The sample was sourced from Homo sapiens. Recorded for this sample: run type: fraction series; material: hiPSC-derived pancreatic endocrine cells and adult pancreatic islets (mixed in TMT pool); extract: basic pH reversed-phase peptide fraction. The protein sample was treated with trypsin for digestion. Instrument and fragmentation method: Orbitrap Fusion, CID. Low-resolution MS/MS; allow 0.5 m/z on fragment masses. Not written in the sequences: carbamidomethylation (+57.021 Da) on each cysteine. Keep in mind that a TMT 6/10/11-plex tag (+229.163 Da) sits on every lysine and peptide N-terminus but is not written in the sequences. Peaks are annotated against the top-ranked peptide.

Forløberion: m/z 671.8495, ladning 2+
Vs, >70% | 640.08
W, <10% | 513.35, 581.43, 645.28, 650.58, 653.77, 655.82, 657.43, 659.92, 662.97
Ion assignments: prec-H2O++ = 662.97
Candidates, best first:
1) GPEM(+15.99)FCK: very likely
Precursor mass error: +1.3 ppm
Matched intensity: 3%
Cleavages seen: 0 of 6
From protein: Laminin subunit alpha-1 (LAMA1, P25391)
Position in protein: 45-51
Taxon: Homo sapiens
Precursor neutral mass: 1341.684 Da